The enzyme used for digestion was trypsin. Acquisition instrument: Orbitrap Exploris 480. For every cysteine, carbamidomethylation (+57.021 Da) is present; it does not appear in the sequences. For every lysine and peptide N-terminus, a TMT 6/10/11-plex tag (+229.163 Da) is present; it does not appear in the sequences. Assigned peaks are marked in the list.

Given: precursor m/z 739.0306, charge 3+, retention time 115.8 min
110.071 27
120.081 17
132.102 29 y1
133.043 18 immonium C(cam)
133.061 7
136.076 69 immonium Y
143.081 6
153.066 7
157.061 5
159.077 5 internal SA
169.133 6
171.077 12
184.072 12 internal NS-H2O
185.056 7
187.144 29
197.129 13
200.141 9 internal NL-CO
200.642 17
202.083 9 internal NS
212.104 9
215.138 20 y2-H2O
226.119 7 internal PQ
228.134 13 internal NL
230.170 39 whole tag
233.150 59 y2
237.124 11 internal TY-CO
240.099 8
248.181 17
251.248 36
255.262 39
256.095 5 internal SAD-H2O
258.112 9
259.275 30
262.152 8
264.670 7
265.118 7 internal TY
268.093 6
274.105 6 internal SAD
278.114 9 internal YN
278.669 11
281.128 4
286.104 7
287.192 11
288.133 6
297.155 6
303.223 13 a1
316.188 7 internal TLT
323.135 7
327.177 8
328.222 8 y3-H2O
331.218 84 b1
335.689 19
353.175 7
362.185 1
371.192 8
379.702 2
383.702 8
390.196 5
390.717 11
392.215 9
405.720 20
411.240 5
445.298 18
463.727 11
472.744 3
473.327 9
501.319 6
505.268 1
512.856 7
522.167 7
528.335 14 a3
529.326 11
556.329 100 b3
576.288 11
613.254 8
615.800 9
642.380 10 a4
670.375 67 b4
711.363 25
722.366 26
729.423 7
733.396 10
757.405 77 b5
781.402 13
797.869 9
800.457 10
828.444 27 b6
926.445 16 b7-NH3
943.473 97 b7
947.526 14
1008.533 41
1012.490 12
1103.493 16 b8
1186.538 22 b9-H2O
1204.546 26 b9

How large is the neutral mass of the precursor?
Taking the proton mass 1.00728 off the m/z and then multiplying by 3 gives 2214.070 Da.

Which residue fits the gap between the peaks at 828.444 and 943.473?
Between the peaks lies a gap of 115.029, matching aspartate (D), for which the residue mass is 115.027.

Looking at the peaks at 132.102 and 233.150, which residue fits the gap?
gap=101.048; residue=threonine (T); residue mass=101.048

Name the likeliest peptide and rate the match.
TPQNSADCTYNLSSTLTL (high)

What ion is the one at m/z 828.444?
The identity of the m/z 828.444 peak is b6: the first 6 residues (TPQNSA), charge 1+.

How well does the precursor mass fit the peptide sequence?
m/z (calc) = 739.0298; error = +1.0 ppm.

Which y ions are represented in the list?
y1 and y2.

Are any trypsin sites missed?
No missed cleavages.